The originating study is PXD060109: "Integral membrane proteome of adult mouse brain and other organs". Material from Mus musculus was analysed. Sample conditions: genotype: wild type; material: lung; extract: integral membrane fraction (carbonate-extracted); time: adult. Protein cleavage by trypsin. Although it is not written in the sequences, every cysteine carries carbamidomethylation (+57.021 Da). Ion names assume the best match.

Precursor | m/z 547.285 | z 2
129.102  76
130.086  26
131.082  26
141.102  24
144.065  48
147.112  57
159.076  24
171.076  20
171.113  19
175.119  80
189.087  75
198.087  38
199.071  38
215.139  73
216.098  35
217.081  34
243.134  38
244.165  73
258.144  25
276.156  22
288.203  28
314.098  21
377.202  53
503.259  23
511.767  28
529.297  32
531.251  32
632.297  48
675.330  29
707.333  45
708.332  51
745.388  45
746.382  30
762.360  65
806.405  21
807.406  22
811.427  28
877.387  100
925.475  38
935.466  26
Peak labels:
ion	m/z
y1+	147.11
y8+	811.43
y9+	925.48
y10++	511.77
y1-H2O+	129.10
y1-NH3+	130.09
y10-NH3++	503.26
a2+	141.10
Candidates:
#1 APNGPEANPVK (prob. 90%)
Modifications: none | Intensity explained: 18% | Cleavages seen: 4 of 10 | Residues the ladder does not order: G4-V10